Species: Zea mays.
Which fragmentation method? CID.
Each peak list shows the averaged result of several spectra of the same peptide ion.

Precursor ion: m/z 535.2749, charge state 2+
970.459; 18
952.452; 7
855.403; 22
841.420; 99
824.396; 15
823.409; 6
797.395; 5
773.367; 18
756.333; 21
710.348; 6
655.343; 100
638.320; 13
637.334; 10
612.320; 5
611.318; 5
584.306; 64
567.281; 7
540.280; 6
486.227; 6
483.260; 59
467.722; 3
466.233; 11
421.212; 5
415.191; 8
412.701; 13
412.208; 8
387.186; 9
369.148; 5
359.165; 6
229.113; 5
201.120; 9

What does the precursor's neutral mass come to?
Computed: 1068.535 Da. Method: (m/z − 1.00728) × 2.

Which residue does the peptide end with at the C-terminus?
It is asparagine (N).

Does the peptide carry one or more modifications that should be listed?
No reportable modification.

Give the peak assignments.
a2 at 201.120; b2 at 229.113; int(WAT) at 359.165; y7-NH3++ at 412.701; b3 at 415.191; y7++ at 421.212; y4-NH3 at 466.233; y4 at 483.260; b4 at 486.227; y5-NH3 at 567.281; y5 at 584.306; y6-H2O at 637.334; y6-NH3 at 638.320; y6 at 655.343; y7-NH3 at 824.396; y7 at 841.420; y8-H2O at 952.452; y8 at 970.459

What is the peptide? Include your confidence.
VEWATPRPN
Chance of being right: 0.99
Not ruled out: none in contention

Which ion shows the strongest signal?
What appears at m/z 655.343 is y6, namely the last 6 residues (ATPRPN), charge 1+.